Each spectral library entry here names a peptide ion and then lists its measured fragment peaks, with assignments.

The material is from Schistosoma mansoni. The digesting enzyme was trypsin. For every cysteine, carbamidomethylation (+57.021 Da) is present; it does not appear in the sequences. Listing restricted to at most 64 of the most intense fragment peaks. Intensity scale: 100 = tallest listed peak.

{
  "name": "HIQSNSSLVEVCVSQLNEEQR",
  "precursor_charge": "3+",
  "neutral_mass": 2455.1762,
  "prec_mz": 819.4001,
  "mz_values": [175.119, 183.113, 191.729, 198.817, 200.139, 202.083, 204.087, 209.804, 223.155, 232.112, 246.181, 251.150, 260.106, 262.840, 264.312, 303.178, 303.525, 389.149, 392.551, 401.033, 401.096, 401.137, 401.675, 431.914, 451.186, 498.320, 562.270, 583.284, 611.281, 661.347, 675.307, 688.229, 716.644, 736.339, 754.342, 788.392, 801.344, 824.152, 827.315, 848.039, 867.432, 916.440, 955.477, 966.503, 1003.479, 1027.582, 1028.577, 1069.530, 1097.546, 1195.611, 1263.579, 1393.552, 1604.015, 1604.220, 2277.108],
  "intensity_values": [9, 5, 6, 49, 5, 5, 8, 6, 8, 9, 17, 6, 8, 6, 6, 14, 6, 8, 7, 8, 9, 11, 2, 7, 7, 8, 8, 8, 9, 13, 18, 8, 8, 11, 21, 26, 17, 10, 10, 9, 78, 14, 16, 35, 100, 13, 32, 12, 17, 23, 19, 39, 15, 15, 25],
  "label": ["y1", "", "", "", "", "int(SN)", "", "", "a2", "int(VC-CO)", "", "b2", "int(VC)", "", "", "y2", "", "int(EVC)", "", "", "", "", "", "", "", "", "b5-H2O", "", "", "", "y5", "", "", "b7-H2O", "b7", "y6", "", "", "", "", "b8", "y7", "", "b9", "y8", "", "", "", "", "", "", "", "", "", ""]
}
Match confidence: very strong, 99%